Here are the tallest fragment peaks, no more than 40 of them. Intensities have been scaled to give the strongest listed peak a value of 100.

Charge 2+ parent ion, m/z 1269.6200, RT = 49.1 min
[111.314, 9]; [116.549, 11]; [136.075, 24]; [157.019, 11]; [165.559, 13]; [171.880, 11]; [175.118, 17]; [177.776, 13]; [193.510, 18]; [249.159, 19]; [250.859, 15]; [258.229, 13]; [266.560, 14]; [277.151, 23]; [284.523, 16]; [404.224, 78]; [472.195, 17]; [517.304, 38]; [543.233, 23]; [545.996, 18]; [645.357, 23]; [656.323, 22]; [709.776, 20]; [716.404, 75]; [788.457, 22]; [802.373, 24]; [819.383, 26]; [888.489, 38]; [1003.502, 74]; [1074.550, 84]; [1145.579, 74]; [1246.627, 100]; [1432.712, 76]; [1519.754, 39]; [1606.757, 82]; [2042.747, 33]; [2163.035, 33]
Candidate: YIALNEDLSSWTAADTAAQITQR
How sure: high, 99%
Elemental formula: C110H172N30O39; Calculated mass: 2537.2398 Da; Precursor mass error: -5.7 ppm; Cleavages seen: 15 of 22; Observed mass: 2537.225 Da; Residues the ladder does not order: Y1-I2, A3-D7, T16-A17, T21-Q22
Fragment matches:
136.075	imm Y
175.118	y(1)
249.159	a(2)
277.151	b(2)
404.224	y(3)
517.304	y(4)
645.357	y(5)
716.404	y(6)
802.373	b(7)-NH3
819.383	b(7)
888.489	y(8)
1003.502	y(9)
1074.550	y(10)
1145.579	y(11)
1246.627	y(12)
1432.712	y(13)
1519.754	y(14)
1606.757	y(15)

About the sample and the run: Sample species: Homo sapiens. The method of fragmentation was HCD.